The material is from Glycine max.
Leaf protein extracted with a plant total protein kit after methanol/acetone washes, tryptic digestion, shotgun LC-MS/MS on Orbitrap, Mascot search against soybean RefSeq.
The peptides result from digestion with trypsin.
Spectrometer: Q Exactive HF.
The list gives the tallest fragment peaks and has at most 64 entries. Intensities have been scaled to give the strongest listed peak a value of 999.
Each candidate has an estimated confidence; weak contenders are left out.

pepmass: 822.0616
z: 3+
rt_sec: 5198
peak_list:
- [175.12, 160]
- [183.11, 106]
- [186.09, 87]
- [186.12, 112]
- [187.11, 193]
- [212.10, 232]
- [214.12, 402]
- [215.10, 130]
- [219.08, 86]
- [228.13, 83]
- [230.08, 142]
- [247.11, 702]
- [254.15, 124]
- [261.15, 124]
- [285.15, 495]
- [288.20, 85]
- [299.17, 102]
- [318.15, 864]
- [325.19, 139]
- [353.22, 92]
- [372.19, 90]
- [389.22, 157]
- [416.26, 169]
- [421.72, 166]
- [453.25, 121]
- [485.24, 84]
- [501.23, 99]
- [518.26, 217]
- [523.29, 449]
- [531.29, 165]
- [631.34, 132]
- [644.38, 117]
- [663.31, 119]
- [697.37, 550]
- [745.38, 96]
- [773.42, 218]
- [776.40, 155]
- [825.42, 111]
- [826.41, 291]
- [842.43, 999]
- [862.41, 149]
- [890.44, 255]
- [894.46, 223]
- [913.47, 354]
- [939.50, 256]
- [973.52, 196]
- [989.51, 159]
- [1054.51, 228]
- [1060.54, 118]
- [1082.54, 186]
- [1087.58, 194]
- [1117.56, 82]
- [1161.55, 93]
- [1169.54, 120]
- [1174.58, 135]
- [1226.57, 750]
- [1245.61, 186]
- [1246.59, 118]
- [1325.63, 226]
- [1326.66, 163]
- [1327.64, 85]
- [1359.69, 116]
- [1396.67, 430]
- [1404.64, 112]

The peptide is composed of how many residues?
It has 23 residues.

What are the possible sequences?
KYGQDAINVGDEGGFAPNIQENK
Confidence: confident, 99%

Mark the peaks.
y2 = 261.15; y4 = 518.26; y5 = 631.34; y6 = 745.38; y7 = 842.43; y7++ = 421.72; y8 = 913.47; y9 = 1060.54; y10 = 1117.56; y11 = 1174.58; b6 = 663.31; b7 = 776.40; b8 = 890.44; b9 = 989.51; b11 = 1161.55; b14 = 1404.64; y3-H2O = 372.19; y4-NH3 = 501.23; y7-NH3 = 825.42; int AIN = 299.17; int PNI = 325.19; int PNIQ = 453.25; int NIQE = 485.24
Probable co-eluting peptide: VM[Oxidation]AVGDDIEPYYVR, charge 2, m/z 821.89; its peaks: y1 = 175.12; b2 = 247.11; b3 = 318.15; y5 = 697.37; y6 = 826.41; y7 = 939.50; y8 = 1054.51; y9 = 1169.54; y10 = 1226.57; y11 = 1325.63; y12 = 1396.67